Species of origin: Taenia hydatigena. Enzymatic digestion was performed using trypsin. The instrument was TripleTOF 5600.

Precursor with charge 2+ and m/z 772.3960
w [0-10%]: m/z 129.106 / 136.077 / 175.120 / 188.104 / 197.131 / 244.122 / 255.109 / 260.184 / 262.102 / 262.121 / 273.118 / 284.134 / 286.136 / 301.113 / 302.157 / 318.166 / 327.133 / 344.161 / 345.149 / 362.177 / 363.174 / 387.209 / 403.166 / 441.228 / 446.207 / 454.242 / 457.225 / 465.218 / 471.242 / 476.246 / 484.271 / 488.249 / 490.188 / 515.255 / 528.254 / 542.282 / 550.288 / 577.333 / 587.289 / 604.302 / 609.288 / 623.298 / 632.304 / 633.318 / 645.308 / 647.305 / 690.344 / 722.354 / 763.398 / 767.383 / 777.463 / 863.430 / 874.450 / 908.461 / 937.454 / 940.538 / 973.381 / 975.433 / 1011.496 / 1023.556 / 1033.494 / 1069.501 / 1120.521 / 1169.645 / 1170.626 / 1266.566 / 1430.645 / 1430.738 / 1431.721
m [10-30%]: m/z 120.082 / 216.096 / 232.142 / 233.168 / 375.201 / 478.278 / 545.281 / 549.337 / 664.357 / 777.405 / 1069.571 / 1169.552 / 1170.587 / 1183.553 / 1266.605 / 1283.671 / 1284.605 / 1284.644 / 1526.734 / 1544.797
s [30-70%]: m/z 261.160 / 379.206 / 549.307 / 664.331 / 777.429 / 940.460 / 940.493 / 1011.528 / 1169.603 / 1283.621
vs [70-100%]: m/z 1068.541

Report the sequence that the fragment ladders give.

For precursor m/z 772.3960 and charge 2+: neutral mass 1542.777 Da.

The y series goes from the C-terminus, and its starting value is water plus a proton (19.018):
y1 175.120: +156.102 = R
y2 232.142: +57.022 = G
y3 379.206: +147.064 = F
y4 478.278: +99.072 = V
y5 549.307: +71.029 = A
y6 664.331: +115.024 = D
y7 777.429: +113.098 = L/I
y8 940.493: +163.064 = Y
y9 1011.528: +71.035 = A
y10 1068.541: +57.013 = G
y11 1169.603: +101.062 = T
Delta mass, final y ion to intact peptide (MH+): 374.18 = a gap of unknown composition

b-ion ladder, read starting at the N-terminus, from a single proton (1.007):
b2 261.160: +260.153 = tentatively F + L/I, order unknown
b3 375.201: +114.041 = N
b4 476.246: +101.045 = T
b? 604.302: +128.056 = tentatively Q, or A + G, order unknown
b? 767.383: +163.081 = Y

Sequence with mass gaps: <gap 260.153>NTGAYLDAVFGR. L is written for L/I.

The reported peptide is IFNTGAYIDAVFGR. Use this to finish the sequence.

IF weighs 260.152, for the gap of 260.153.
The whole peptide comes to 1542.783 Da, against 1542.777 measured.

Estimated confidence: 99%
Ions assigned:
mz,ion
175.120,y(1)
232.142,y(2)
379.206,y(3)
478.278,y(4)
549.307,y(5)
664.331,y(6)
777.429,y(7)
940.493,y(8)
1011.528,y(9)
1068.541,y(10)
1169.603,y(11)
1283.621,y(12)
261.160,b(2)
375.201,b(3)
476.246,b(4)
604.302,b(6)
767.383,b(7)
362.177,y(3)-NH3
647.305,y(6)-NH3
1266.605,y(12)-NH3
633.318,y(12)-H2O(2+)
515.255,b(5)-H2O
587.289,b(6)-NH3
863.430,b(8)-NH3
233.168,a(2)
763.398,precursor-H2O(2+)
188.104,internal NT-CO
216.096,internal NT
255.109,internal NTG-H2O
262.121,internal FN
273.118,internal NTG
120.082,immonium F
136.077,immonium Y